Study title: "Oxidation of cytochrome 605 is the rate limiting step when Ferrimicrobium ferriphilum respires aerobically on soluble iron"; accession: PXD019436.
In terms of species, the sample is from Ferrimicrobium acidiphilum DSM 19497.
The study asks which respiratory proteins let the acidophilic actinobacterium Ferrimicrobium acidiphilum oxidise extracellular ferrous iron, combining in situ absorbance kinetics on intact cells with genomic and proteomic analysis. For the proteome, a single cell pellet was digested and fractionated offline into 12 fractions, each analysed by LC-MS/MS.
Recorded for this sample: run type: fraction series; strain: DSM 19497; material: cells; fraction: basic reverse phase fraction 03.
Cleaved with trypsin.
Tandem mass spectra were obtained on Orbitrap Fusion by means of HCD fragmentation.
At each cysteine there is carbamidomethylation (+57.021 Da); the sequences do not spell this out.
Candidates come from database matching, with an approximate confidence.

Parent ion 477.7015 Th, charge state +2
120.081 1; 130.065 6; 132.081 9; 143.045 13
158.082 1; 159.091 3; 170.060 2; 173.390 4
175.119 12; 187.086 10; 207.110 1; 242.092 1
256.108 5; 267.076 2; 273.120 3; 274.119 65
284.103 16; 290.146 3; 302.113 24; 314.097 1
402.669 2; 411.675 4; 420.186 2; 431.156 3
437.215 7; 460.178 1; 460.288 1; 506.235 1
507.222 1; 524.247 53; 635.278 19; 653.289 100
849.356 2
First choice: DWESFDR - almost certain
Mods: none
Intensity explained: 83%
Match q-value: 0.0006
From protein: Urocanate hydratase (hutU, A0A0D8FVF6)
Order taken from the database: none
Fragment annotation: y5 = 653.289 | a2 = 274.119 | y4 = 524.247 | b2 = 302.113 | y5-H2O = 635.278 | b2-H2O = 284.103 | y1 = 175.119 | y3 = 437.215 | y6-NH3^2+ = 411.675 | Imm-W = 159.091 | b3 = 431.156 | y2 = 290.146 | y2-NH3 = 273.120 | y6^2+ = 420.186 | y4-H2O = 506.235 | Imm-F = 120.081 | y4-NH3 = 507.222